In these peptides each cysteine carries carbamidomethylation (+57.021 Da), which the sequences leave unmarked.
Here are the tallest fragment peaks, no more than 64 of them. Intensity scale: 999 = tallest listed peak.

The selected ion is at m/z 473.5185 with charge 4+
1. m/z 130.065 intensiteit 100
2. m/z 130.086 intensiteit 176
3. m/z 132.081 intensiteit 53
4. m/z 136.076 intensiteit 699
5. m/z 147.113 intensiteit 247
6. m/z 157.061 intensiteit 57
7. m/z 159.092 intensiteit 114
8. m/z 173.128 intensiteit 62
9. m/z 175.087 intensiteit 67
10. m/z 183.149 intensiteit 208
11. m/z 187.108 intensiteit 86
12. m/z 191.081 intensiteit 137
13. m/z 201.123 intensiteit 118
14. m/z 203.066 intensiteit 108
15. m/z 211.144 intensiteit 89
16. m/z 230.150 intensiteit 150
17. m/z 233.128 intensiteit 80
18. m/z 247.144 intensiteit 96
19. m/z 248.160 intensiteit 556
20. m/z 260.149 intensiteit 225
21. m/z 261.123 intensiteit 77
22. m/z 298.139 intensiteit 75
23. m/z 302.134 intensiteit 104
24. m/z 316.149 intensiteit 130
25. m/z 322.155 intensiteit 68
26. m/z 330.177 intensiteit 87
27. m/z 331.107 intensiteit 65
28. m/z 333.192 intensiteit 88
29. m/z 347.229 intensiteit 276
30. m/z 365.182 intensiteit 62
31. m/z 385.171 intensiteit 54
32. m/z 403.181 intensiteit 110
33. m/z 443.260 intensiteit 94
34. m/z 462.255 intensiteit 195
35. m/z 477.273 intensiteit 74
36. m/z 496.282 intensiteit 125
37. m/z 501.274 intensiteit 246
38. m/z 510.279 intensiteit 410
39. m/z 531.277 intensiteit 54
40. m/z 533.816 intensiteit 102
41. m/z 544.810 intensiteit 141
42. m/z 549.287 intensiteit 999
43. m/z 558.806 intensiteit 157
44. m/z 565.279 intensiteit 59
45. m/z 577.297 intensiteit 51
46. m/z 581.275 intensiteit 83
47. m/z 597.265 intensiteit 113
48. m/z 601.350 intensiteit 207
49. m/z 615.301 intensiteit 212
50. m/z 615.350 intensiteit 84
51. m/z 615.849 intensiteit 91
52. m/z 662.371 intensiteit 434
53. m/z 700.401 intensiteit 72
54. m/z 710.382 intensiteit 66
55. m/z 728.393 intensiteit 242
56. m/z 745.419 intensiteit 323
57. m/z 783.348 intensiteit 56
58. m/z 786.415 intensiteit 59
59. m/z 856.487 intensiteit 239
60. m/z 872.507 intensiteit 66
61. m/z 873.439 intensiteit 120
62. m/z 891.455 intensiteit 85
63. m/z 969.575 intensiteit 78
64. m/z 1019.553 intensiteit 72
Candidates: {"KSGGLGDLKYPLISDVTK": "near certain"}
Molecular formula: C85H143N21O27; Monoisotopic mass: 1890.0462 Da; Mass error: -0.7 ppm; Matched intensity: 69%; Bond coverage: 12 of 17; Protein match: thioredoxin-dependent peroxiredoxin (KK1_006499, A0A151U3D7); Species: Cajanus cajan; Observed mass: 1890.045 Da; Residues whose order the peaks leave open: K1-G4, G6-L8
Peak assignments:
130.086: y1-17
136.076: Y immonium
147.113: y1
173.128: internal IS-28
183.149: internal PL-28
201.123: internal IS
203.066: internal SD
211.144: internal PL
230.150: y2-18
233.128: internal YP-28
248.160: y2
261.123: internal YP
298.139: internal ISD-18
302.134: internal SDV
316.149: internal ISD
330.177: b4
347.229: y3
403.181: internal SDVT
443.260: b5
462.255: y4
477.273: b14^3+
501.274: b10-18^2+
510.279: b10^2+
531.277: y5-18
549.287: y5
558.806: b11^2+
615.350: b12^2+
615.849: b12^2+ M+1
662.371: y6
700.401: a8
710.382: b8-18
728.393: b8
856.487: b9
872.507: y8
1019.553: b10

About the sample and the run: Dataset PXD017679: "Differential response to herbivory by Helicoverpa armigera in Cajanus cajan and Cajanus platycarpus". Organism(s): Cajanus cajan. Sample conditions: material: leaf. The proteins underwent trypsin digestion. Analysis was carried out on Q Exactive HF.